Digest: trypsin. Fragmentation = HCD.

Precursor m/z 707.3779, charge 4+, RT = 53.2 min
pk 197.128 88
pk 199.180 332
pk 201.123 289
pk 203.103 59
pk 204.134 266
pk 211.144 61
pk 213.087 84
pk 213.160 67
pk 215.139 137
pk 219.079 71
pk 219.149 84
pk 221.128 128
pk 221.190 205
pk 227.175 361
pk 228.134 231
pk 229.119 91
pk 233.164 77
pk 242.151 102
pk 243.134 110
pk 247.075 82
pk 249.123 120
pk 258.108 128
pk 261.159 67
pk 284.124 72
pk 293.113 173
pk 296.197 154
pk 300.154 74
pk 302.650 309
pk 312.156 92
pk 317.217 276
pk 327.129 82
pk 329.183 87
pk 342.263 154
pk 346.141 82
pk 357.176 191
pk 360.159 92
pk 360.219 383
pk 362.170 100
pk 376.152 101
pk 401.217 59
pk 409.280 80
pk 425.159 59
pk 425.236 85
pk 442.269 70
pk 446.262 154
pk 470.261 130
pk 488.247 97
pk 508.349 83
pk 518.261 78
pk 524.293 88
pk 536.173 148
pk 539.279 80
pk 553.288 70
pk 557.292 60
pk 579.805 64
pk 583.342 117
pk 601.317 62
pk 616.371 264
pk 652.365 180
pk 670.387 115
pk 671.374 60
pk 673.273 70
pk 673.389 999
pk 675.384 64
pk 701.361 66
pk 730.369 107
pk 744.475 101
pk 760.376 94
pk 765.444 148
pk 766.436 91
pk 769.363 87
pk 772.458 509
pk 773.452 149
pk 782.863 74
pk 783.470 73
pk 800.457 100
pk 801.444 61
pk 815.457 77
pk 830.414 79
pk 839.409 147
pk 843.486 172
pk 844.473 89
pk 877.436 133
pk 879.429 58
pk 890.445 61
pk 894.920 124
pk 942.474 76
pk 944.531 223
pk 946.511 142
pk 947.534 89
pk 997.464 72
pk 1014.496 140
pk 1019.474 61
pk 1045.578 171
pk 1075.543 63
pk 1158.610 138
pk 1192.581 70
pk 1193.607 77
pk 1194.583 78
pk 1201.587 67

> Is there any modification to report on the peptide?
No.

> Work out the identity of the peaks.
{"y7": 673.39, "y8": 772.46, "b2": 227.18, "a2": 199.18, "y3": 317.22, "y2": 204.13, "y6": 616.37, "internal AVG": 228.13, "y10": 944.53, "internal VQE": 357.18, "b6-H2O": 652.37, "y9": 843.49, "y11": 1045.58, "y4": 446.26, "b7-H2O": 765.44, "b8": 946.51, "b10-H2O": 1158.61, "internal LVQE": 470.26, "b5": 583.34, "b6": 670.39, "internal FVD": 362.17, "internal DML": 360.16, "b7-NH3": 766.44, "internal TAVG": 329.18, "internal VDM": 346.14, "internal GLE": 300.15, "b7": 783.47}

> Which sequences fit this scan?
ILVQESIYETFVDMLTTAVGGLELGK
Confidence: almost certain, 99%

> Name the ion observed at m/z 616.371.
mz=616.371; ion=y6; description=the last 6 residues (GLELGK), charge 1+

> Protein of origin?
Succinate-semialdehyde dehydrogenase, mitochondrial (EmuJ_000329900, A0A068XTC5), residues 318 to 343.

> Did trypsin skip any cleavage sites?
There are none.